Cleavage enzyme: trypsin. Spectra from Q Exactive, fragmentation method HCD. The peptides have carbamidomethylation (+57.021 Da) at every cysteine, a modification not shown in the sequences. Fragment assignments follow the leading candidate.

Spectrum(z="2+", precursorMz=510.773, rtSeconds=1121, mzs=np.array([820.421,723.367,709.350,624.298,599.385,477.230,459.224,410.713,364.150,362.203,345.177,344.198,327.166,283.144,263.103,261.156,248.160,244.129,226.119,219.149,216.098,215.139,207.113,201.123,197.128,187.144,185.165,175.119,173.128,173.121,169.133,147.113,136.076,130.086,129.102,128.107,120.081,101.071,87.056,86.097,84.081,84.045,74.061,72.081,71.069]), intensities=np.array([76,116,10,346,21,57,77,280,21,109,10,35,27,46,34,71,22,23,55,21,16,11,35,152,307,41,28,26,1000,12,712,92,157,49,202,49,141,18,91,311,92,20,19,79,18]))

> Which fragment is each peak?
y1 +K 147.11, y2 +N 261.16, y3 +T 362.20, y4 +D 477.23, y5 +F 624.30, y6 +V 723.37, y7 +P 820.42, y7²⁺ 410.71, b2 +SI 201.12, y1-H2O 129.10, y1-NH3 130.09, y2-NH3 244.13, y3-NH3 345.18, y4-H2O 459.22, a2 173.13, internal PV-CO 169.13, internal PV 197.13, internal TN 216.10, internal FD 263.10, internal PVF 344.20, internal FDT 364.15, V immonium 72.08, T immonium 74.06, K-NH3 immonium 84.08, L/I immonium 86.10, N immonium 87.06, F immonium 120.08

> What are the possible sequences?
SIPVFDTNK (prob. 99%)

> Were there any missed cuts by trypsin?
Missed sites: 0.